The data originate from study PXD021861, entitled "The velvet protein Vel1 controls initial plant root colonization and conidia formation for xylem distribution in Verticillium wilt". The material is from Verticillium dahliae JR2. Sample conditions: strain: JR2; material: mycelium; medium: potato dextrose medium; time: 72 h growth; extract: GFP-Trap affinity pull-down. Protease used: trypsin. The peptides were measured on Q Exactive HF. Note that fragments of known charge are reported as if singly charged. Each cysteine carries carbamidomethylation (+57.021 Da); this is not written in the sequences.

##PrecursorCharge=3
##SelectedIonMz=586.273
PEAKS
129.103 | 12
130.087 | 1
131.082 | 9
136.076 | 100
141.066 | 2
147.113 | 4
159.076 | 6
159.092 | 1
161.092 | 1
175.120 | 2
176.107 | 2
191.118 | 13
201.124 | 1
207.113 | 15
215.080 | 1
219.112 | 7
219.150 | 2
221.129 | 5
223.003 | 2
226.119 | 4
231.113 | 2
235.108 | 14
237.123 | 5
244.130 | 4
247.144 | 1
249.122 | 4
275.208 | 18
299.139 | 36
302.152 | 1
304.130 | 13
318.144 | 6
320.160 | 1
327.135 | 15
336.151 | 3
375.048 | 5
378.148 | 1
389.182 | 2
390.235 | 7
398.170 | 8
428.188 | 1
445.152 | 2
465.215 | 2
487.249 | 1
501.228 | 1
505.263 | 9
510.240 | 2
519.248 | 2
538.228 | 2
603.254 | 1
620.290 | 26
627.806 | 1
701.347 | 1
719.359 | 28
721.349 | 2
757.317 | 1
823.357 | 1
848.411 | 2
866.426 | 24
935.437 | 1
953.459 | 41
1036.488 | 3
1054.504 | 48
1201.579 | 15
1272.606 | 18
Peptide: GTYYAFTSFVDDDKK (secure, 99%)
Elemental formula: C81H113N17O27; Monoisotopic mass: 1755.7992 Da; Intensity explained: 91%; Backbone bonds with an ion: 12 of 14; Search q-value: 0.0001; Residues the ladder does not order: G1-T2
Explained peaks:
147.113,y1
275.208,y2
390.235,y3
505.263,y4
620.290,y5
719.359,y6
866.426,y7
953.459,y8
1054.504,y9
1201.579,y10
1272.606,y11
159.076,b2
129.103,y1-H2O
130.087,y1-NH3
487.249,y4-H2O
244.130,y4-H2O 2+
701.347,y6-H2O
848.411,y7-H2O
1036.488,y9-H2O
519.248,y9-NH3 2+
627.806,y11-H2O 2+
141.066,b2-H2O
304.130,b3-H2O
538.228,b5-H2O
131.082,a2
191.118,internal AF-CO
207.113,internal YA-CO
219.112,internal AF
219.150,internal FV-CO
221.129,internal FT-CO
231.113,internal FT-H2O
235.108,internal YA
247.144,internal FV
249.122,internal FT
299.139,internal YY-CO
302.152,internal AFT-H2O
320.160,internal AFT
327.135,internal YY
398.170,internal YYA
136.076,imm. Y